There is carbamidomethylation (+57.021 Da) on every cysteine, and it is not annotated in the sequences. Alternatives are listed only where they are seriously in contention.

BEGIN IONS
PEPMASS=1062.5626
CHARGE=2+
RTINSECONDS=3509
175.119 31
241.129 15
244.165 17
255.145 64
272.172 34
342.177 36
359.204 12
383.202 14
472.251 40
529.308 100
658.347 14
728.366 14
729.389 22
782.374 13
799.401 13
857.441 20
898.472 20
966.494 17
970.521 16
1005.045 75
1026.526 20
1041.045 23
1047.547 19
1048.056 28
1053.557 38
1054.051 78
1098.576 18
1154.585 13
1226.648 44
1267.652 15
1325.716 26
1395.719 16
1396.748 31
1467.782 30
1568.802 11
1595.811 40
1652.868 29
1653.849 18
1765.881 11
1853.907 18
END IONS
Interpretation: DVTRGQAAVQQLQAEGLSPR
Probability: 99%
Modifications: none; Elemental formula: C88H150N30O31; Calculated monoisotopic mass: 2123.1083 Da; Precursor mass error: +1.1 ppm; Bonds covered: 15 of 19; Source protein: Carbonyl reductase [NADPH] 1 (CBR1, P16152); Protein positions: 39-58; Organism: Homo sapiens; Precursor neutral mass: 2123.111 Da; Residues the ladder does not order: V2-R4, G5-Q6, G16-L17
Peaks accounted for: 175.119 = y1 | 255.145 = y2-NH3 | 272.172 = y2 | 342.177 = y3-NH3 | 359.204 = y3 | 472.251 = b4 | 529.308 = y5 | 658.347 = y6 | 728.366 = b7 | 729.389 = y7 | 782.374 = b8-NH3 | 799.401 = b8 | 857.441 = y8 | 898.472 = b9 | 966.494 = b19-H2O++ | 970.521 = y9 | 1005.045 = y19++ | 1026.526 = b10 | 1053.557 = precursor-H2O++ | 1054.051 = precursor-NH3++ | 1098.576 = y10 | 1154.585 = b11 | 1226.648 = y11 | 1267.652 = b12 | 1325.716 = y12 | 1395.719 = b13 | 1396.748 = y13 | 1467.782 = y14 | 1595.811 = b15

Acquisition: The sample derives from Homo sapiens. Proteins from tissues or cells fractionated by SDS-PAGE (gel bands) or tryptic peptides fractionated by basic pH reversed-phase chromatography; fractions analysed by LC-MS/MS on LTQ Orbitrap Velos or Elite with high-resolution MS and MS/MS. The protease here was trypsin. Fragmentation was done with HCD.